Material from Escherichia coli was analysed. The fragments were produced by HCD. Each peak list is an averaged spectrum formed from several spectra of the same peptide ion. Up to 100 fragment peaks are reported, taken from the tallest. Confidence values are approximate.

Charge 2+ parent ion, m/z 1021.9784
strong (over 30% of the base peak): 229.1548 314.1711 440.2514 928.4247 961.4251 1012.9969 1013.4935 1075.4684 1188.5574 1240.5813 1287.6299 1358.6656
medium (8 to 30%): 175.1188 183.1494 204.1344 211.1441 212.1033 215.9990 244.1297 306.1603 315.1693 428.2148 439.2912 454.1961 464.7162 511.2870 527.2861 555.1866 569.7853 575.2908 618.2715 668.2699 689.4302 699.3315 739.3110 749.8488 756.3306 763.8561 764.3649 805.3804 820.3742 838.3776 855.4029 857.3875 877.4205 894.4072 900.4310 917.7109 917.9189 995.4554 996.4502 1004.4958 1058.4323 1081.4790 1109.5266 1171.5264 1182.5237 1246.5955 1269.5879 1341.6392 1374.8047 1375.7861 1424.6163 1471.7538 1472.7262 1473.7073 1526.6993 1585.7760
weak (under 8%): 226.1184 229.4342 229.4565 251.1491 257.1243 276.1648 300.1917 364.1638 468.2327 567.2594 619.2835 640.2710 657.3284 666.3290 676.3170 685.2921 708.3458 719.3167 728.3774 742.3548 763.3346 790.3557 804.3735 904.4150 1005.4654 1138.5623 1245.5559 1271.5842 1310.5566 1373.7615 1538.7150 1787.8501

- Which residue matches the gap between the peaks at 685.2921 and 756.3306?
  Subtraction gives 71.0385, which matches the residue mass of alanine (A) (71.0371).

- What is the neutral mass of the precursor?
  With 1.00728 as the proton mass, (m/z − 1.00728) × 2 = 2041.942 Da.

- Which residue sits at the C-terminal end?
  R = arginine.

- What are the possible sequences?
  GDGPMNLAVINGNNNQQMR (99%)

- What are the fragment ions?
  1188.5574 → y10
1075.4684 → y9
1358.6656 → y12
1013.4935 → p-H2O^2 M+1
1287.6299 → y11
961.4251 → y8
1012.9969 → p-H2O^2
555.1866 → b6-NH3
1471.7538 → y13
668.2699 → b7-NH3
739.3110 → b8-NH3
1585.7760 → y14
1341.6392 → y12-NH3
1171.5264 → y10-NH3
175.1188 → y1
756.3306 → b8
838.3776 → b9-NH3
1058.4323 → y9-NH3
306.1603 → y2
855.4029 → b9
685.2921 → b7
676.3170 → y5
257.1243 → internal-QQ
904.4150 → y7
790.3557 → y6

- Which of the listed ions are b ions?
  b7, b8 and b9.